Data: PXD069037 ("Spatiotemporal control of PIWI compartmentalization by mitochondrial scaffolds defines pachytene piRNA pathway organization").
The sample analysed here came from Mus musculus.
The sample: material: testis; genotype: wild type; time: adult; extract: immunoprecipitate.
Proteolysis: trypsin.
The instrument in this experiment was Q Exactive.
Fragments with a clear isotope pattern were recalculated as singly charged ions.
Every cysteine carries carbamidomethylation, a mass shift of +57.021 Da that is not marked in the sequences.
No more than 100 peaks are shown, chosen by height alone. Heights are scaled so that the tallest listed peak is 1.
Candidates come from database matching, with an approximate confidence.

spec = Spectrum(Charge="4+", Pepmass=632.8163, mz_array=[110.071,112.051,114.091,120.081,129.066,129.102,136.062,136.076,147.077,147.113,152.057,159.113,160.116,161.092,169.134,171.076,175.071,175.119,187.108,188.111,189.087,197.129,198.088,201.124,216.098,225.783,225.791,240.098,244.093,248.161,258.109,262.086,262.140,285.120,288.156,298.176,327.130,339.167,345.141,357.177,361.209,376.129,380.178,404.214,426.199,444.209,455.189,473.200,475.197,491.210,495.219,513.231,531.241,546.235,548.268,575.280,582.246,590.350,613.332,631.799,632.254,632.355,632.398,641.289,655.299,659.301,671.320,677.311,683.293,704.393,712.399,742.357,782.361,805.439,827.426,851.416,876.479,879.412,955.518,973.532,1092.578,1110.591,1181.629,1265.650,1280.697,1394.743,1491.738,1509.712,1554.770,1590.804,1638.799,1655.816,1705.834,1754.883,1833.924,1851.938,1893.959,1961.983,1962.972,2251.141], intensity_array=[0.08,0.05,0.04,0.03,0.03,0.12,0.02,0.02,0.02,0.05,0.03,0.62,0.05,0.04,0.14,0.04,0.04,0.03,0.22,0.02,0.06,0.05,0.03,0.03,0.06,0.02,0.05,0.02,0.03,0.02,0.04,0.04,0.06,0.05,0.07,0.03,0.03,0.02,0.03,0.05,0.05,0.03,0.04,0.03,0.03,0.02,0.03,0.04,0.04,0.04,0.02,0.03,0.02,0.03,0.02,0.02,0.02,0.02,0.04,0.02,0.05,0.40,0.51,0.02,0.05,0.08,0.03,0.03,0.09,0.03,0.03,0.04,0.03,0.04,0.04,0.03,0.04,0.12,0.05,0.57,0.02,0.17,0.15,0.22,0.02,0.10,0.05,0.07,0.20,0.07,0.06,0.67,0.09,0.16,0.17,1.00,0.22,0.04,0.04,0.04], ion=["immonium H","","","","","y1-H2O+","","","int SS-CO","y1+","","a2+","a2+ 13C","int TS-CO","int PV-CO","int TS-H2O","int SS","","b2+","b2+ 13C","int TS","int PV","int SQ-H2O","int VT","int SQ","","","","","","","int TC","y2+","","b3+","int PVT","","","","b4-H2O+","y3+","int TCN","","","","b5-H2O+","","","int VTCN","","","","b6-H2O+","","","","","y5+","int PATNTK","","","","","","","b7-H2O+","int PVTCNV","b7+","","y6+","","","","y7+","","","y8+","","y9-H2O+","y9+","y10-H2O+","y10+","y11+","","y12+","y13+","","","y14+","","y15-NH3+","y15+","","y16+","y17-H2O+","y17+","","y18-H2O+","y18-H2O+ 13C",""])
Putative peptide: SVTSSSQPVTCNVAHPATNTKVDK (confidence 99%)
Formula: C104H174N32O39S; Calculated monoisotopic mass: 2527.2337 Da; Precursor error: +1.0 ppm; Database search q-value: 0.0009; Neutral mass: 2527.236 Da